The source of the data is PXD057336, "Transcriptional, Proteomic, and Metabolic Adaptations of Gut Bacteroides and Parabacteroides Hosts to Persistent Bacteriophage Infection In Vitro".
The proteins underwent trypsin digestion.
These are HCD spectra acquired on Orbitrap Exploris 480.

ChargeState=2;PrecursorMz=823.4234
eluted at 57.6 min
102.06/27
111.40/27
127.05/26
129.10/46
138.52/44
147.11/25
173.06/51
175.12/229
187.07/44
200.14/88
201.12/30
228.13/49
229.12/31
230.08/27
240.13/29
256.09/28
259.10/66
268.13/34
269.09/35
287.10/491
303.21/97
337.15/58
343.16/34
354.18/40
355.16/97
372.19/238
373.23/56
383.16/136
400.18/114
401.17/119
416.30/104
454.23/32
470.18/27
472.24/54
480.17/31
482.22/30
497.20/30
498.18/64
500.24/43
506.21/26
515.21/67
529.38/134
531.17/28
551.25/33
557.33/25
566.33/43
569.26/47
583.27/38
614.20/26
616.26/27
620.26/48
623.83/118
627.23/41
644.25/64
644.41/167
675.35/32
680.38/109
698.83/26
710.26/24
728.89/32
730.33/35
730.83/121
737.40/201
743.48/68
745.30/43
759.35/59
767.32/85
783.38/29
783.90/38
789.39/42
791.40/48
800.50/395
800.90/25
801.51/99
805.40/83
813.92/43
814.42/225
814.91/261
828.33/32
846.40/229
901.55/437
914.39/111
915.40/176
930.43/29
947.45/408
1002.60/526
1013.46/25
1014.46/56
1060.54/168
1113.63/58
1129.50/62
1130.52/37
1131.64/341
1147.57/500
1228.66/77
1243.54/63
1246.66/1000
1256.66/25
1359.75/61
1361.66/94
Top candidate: GDNIDETTGVDIIKR (prob. 0.99)
Modified residues: none; Elemental formula: C68H116N20O27; Theoretical neutral mass: 1644.8319 Da; Error: +0.2 ppm; Matched intensity: 62%; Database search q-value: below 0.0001; Source protein: Chaperonin GroEL (groL, A0A414L7M1); Organism: Bacteroides intestinalis; Precursor neutral mass: 1644.832 Da; Order not fixed by the main ion series: G1-D2
Ions assigned:
* 1246.66 = y11
* 1002.60 = y9
* 287.10 = b3
* 901.55 = y8
* 800.50 = y7
* 1131.64 = y10
* 814.91 = precursor-NH3²⁺
* 372.19 = a4
* 175.12 = y1
* 814.42 = precursor-H2O²⁺
* 737.40 = y13²⁺
* 644.41 = y5
* 383.16 = b4-NH3
* 529.38 = y4
* 623.83 = y11²⁺
* 400.18 = b4
* 680.38 = y12²⁺
* 416.30 = y3
* 303.21 = y2
* 200.14 = internal-NI-CO
* 1228.66 = y11-H2O
* 743.48 = y6
* 515.21 = b5
* 259.10 = a3
* 644.25 = b6
* 498.18 = b5-NH3
* 1359.75 = y12
* 1113.63 = y10-H2O
* 173.06 = b2
* 228.13 = internal-NI
* 745.30 = b7
* 627.23 = b6-NH3
* 269.09 = b3-H2O
* 343.16 = internal-DNI
* 728.89 = y13-NH3²⁺
* 828.33 = b8-H2O
* 229.12 = internal-ID
* 201.12 = internal-ID-CO
* 497.20 = b5-H2O
* 230.08 = internal-DN
* 102.06 = immonium E
* 616.26 = a6
Probable co-eluting peptide: EGVDVSITGNSTNPTR, 2+, precursor 823.90. Ions: b2 187.07, b4 401.17, b5 500.24, y6 675.35, y7 789.39, y8 846.40, y9 947.45, y10 1060.54, y11 1147.57, y13 1361.66